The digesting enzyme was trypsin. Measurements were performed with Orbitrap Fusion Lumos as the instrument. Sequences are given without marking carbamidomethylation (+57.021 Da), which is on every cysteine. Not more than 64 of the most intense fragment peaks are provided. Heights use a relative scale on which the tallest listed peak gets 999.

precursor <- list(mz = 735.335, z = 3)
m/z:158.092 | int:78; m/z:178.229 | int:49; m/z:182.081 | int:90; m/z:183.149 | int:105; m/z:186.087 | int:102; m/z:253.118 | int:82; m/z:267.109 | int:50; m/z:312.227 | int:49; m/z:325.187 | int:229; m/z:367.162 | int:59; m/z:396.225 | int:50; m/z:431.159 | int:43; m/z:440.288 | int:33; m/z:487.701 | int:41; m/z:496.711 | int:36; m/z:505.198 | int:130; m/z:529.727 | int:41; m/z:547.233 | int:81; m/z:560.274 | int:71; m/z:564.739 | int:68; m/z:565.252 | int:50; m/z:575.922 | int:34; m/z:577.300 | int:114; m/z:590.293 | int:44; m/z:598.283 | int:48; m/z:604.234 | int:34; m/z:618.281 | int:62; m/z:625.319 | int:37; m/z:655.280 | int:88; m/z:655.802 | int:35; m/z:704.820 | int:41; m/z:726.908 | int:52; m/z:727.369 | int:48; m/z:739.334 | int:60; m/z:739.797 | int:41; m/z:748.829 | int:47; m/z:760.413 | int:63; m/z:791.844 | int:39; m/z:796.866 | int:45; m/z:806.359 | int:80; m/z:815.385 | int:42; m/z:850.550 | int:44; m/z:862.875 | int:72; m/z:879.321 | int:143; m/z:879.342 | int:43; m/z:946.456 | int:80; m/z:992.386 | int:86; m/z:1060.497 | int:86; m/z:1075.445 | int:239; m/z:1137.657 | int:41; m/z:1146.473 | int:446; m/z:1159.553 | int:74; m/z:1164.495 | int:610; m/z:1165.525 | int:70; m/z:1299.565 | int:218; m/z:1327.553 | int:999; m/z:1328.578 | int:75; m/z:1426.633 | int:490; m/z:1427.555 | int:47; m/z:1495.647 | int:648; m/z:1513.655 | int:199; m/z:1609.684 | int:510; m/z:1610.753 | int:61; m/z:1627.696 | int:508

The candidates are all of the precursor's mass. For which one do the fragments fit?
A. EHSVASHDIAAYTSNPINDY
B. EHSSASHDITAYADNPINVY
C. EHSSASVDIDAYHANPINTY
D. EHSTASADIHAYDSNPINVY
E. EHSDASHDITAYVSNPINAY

Option: E; peptide: EHSDASHDITAYVSNPINAY.

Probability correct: 0.99
Peak identities: 158.09 = internal NA-CO, 182.08 = y1, 186.09 = internal NA, 253.12 = y2, 267.11 = b2, 325.19 = internal NPI, 367.16 = y3, 396.23 = internal PINA, 431.16 = b8-H2O++, 487.70 = b9-H2O++, 496.71 = b9++, 547.23 = b10++, 560.27 = y5-NH3, 577.30 = y5, 655.28 = b12-H2O++, 704.82 = b13-H2O++, 862.88 = b16++, 879.32 = b8, 1075.45 = b10-H2O, 1146.47 = b11-H2O, 1164.50 = b11, 1299.57 = a12, 1327.55 = b12, 1426.63 = b13, 1495.65 = b14-H2O, 1513.66 = b14, 1609.68 = b15-H2O, 1627.70 = b15